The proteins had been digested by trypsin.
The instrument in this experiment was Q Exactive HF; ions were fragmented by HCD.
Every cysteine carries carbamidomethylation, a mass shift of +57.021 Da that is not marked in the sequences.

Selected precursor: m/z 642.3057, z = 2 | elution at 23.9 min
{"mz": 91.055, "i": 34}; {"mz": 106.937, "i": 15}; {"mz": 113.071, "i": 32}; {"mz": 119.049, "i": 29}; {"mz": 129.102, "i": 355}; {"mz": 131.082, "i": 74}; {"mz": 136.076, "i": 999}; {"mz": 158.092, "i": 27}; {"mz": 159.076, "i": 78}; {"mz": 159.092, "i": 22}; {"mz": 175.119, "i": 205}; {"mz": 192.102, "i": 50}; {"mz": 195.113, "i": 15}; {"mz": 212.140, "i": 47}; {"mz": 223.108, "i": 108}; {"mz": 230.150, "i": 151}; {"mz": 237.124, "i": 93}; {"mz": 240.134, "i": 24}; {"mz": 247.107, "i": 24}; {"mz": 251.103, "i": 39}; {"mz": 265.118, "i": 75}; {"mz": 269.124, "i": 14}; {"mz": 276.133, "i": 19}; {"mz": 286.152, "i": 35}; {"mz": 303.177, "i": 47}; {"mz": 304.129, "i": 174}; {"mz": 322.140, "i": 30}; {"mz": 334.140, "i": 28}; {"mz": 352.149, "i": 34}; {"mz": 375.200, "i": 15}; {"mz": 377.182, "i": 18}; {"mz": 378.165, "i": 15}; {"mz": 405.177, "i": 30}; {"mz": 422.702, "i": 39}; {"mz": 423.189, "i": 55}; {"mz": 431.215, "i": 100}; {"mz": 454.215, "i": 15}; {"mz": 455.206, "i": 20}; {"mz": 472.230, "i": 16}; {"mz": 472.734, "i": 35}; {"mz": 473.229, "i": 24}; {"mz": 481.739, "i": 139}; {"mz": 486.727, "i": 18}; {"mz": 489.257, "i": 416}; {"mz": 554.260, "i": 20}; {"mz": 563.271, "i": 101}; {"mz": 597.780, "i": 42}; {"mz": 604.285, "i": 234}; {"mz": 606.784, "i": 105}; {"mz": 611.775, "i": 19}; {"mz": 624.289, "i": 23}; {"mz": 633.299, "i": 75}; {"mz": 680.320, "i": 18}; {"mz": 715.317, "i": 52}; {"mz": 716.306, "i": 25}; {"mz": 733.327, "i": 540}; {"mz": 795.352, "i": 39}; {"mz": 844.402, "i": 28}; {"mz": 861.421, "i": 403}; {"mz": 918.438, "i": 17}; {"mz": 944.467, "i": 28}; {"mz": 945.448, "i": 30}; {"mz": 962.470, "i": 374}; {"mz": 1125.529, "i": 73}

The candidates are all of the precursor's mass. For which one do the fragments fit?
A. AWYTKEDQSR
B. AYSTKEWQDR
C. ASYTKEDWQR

C.

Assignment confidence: confident, 99%
Interpreted peaks: y1 +R 175.119, y2 +Q 303.177, y3 +W 489.257, y4 +D 604.285, y5 +E 733.327, y6 +K 861.421, y6^2 431.215, y7 +T 962.470, y7^2 481.739, y8 +Y 1125.529, y8^2 563.271, y9^2 +S 606.784, b2 +AS 159.076, b3 +Y 322.140, b4 +T 423.189, b6 +KE 680.320, b7 +D 795.352, y1-17 158.092, y2-17 286.152, y3-17 472.230, y5-18 715.317, y5-17 716.306, y6-17 844.402, y6-17^2 422.702, y7-18 944.467, y7-17 945.448, y7-18^2 472.734, y7-17^2 473.229, y8-18^2 554.260, y9-18^2 597.780, b3-18 304.129, b4-18 405.177, a2 131.082, prec-18^2 633.299, internal TK-18 212.140, internal SY-28 223.108, internal TK 230.150, internal YT-28 237.124, internal YT-18 247.107, internal SY 251.103, internal YT 265.118, internal SYT-18 334.140, internal SYT 352.149, imm(Y) 136.076, imm(W) 159.092